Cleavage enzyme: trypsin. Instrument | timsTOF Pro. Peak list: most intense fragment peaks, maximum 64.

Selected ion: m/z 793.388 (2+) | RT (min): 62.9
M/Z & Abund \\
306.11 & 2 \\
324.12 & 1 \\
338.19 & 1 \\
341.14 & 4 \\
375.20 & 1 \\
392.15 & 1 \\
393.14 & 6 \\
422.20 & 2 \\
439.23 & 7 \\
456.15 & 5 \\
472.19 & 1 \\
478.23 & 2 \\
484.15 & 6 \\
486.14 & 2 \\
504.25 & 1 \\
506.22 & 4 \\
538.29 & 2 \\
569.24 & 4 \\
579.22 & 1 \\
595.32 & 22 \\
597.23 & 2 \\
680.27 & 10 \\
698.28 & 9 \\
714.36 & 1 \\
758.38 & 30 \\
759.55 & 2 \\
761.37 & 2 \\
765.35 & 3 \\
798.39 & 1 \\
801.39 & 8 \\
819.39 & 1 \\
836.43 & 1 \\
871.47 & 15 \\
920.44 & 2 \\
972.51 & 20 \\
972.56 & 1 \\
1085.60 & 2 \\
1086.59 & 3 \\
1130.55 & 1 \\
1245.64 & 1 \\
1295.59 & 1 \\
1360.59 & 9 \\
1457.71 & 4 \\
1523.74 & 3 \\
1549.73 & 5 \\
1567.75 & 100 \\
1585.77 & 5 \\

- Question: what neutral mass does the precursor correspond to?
  The neutral mass is 1584.761 Da, from (m/z − 1.00728) × 2.

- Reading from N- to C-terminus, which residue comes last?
  Residue: arginine (R).

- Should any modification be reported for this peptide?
  Yep: carbamidomethylation on C4.

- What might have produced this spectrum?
  QPDC[Carbamidomethyl]LTLYGVTYR
Estimated probability: 99%

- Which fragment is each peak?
  b3-NH3	324.12
y2	338.19
b3	341.14
y3-NH3	422.20
y3	439.23
b4-NH3	484.15
y4	538.29
y5	595.32
b5-NH3	597.23
b6-NH3	698.28
y6	758.38
y7	871.47
y8	972.51
y9	1085.60
y9 iso1	1086.59
y10	1245.64
y12	1457.71
parent	1585.77